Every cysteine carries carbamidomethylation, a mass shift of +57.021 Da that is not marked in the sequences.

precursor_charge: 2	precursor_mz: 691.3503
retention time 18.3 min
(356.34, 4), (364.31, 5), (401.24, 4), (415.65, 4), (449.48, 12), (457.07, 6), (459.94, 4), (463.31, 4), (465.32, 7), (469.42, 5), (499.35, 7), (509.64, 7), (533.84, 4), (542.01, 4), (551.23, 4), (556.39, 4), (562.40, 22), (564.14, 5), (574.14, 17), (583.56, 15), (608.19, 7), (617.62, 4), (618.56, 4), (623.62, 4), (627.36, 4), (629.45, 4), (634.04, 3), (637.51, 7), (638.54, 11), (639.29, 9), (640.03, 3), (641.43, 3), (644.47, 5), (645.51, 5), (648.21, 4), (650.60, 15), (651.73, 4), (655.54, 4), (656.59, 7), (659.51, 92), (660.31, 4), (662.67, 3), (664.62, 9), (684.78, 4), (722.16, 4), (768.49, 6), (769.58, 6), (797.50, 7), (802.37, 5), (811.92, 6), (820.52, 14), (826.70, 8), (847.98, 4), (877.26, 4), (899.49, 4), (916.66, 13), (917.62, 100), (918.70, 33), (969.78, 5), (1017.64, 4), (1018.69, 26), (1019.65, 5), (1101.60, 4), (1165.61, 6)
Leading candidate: SEM[Oxidation]TPEELQK[Label:13C(6)15N(2)]R[Label:13C(6)15N(4)] (confident, 99%)
Chemical formula: C43[13C]12H94N10[15N]6O22S | Matched intensity: 39% | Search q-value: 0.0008 | From protein: Small nuclear ribonucleoprotein Sm D2 (Snrpd2, P62317) | Measured neutral mass: 1380.686 Da | Order taken from the database: S1-E2, P5-L8, Q9-R11
What each peak is: 449.48 y3 +QK[Label:13C(6)15N(2)]R[Label:13C(6)15N(4)] | 917.62 y7 | 1018.69 y8 +T | 1165.61 y9 +M[Oxidation] | 583.56 y9(2+) | 364.31 b3 +SEM[Oxidation] | 465.32 b4 +T | 562.40 y4 or b5 | 820.52 y6 or b7 | 918.70 y7 iso1 | 1019.65 y8 iso1

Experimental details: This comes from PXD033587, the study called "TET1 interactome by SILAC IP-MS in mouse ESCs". Organism(s): Mus musculus. The study asks whether TET1 has catalytic activity-independent functions at bivalent genes in mouse embryonic stem cells by mapping its protein interactome. FLAG-tagged TET1 immunoprecipitates were compared with empty-vector immunoprecipitates by SILAC, in two label-swapped biological replicates. The sample: material: embryonic stem cells; silac mix: empty vector IP (light) vs Tet1 FLAG IP (heavy). Cleavage enzyme: trypsin. The fragmentation method was CID, and the measurements were made on LTQ Orbitrap Velos. MS2 resolution: low (0.5 m/z tolerance).